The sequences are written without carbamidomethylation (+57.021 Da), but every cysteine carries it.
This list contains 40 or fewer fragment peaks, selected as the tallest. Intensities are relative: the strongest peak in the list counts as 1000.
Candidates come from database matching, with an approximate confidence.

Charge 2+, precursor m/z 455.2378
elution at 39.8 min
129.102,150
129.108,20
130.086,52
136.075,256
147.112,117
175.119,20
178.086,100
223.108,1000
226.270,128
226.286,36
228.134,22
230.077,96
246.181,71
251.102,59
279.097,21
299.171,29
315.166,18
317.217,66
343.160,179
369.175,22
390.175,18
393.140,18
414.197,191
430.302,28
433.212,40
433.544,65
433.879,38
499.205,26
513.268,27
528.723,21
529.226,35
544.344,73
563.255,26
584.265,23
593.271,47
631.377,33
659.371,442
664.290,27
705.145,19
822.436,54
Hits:
1. SYDNLAVK - very high, 99%
Mods: none | Molecular formula: C40H64N10O14 | Calculated monoisotopic mass: 908.4603 Da | Error: +0.8 ppm | Share of listed intensity explained: 79% | Observed mass: 908.461 Da
Matched peaks: 129.10 = y1-H2O; 130.09 = y1-NH3; 136.08 = imm Y; 147.11 = y1; 223.11 = a2; 228.13 = int(NL); 230.08 = int(DN); 246.18 = y2; 251.10 = b2; 279.10 = int(YD); 299.17 = int(NLA); 317.22 = y3; 343.16 = int(DNL); 393.14 = int(YDN); 414.20 = int(DNLA); 430.30 = y4; 544.34 = y5; 659.37 = y6; 664.29 = b6; 822.44 = y7

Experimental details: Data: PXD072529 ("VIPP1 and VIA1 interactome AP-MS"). The study's record names Synechocystis sp. PCC 6803 and Chlamydomonas reinhardtii. Experimental condition: extract: co-immunoprecipitation eluate, in-gel trypsin digest. Protease for the digest: trypsin. Which fragmentation method? HCD.